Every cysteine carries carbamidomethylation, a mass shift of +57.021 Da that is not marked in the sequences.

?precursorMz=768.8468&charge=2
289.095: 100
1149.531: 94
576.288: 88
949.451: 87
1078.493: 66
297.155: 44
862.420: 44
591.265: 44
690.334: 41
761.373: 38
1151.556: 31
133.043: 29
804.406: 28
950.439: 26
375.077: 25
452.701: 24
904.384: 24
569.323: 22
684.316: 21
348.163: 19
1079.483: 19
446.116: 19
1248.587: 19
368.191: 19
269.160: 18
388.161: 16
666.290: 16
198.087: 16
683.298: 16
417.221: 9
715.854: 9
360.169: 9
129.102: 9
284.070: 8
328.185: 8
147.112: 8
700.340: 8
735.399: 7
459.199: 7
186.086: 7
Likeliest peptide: AGCVAESTAVCRAQG - 0.99
PTMs: only the fixed ones
Monoisotopic mass: 1535.6821 Da
Share of listed intensity explained: 53%
Protein match: IgGFc-binding protein (FCGBP, Q9Y6R7)
Protein positions: 462-476
Species: Homo sapiens
Marked peaks:
m/z 591.265: y5
m/z 690.334: y6
m/z 761.373: y7
m/z 862.420: y8
m/z 949.451: y9
m/z 1078.493: y10
m/z 1149.531: y11
m/z 1248.587: y12
m/z 289.095: b3
m/z 388.161: b4
m/z 459.199: b5
m/z 186.086: y2-H2O
m/z 360.169: a4
m/z 133.043: Imm-C(cam)

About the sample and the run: The sample was prepared from Homo sapiens. The sample: material: colorectal tissue, microdissected cells (FFPE); clinical group: normal mucosa. Note that fragmentation was by HCD.